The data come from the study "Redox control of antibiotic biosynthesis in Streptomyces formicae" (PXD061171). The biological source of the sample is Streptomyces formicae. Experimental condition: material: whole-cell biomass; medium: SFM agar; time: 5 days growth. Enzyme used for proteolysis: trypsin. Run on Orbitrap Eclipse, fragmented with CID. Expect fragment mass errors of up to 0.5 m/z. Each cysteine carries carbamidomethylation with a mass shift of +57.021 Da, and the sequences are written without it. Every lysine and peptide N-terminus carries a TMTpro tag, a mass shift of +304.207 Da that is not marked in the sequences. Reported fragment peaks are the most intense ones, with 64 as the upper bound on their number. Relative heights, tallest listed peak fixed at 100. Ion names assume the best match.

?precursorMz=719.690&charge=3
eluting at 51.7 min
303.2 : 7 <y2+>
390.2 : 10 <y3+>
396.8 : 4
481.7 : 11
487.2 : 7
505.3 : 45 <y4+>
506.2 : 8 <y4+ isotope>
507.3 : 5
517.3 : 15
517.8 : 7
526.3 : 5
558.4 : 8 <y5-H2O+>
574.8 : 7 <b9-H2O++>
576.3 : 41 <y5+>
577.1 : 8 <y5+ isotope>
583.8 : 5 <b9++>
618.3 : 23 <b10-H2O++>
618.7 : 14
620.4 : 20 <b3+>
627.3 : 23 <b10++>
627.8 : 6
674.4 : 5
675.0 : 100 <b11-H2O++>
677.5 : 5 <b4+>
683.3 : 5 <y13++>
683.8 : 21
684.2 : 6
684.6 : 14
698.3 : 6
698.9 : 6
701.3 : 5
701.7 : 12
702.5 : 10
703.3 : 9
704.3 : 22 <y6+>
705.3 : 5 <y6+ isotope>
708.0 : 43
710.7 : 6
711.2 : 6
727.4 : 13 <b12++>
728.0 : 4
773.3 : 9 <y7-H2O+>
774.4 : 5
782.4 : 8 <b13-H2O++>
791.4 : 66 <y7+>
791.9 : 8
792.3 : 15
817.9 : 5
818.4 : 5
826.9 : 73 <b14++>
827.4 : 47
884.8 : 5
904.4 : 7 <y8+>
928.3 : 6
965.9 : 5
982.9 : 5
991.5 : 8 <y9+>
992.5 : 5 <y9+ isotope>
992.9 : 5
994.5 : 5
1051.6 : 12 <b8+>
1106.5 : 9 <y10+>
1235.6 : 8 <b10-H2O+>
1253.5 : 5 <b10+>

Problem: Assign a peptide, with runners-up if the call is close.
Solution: TTLGDSTADSLSQADSQR
Estimated probability: 0.99

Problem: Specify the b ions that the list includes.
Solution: b3, b4, b8, b9, b10, b12 and b14.

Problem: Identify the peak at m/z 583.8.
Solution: The peak at m/z 583.8 is assigned to b9++, which represents the first 9 residues (TTLGDSTAD), charge 2+.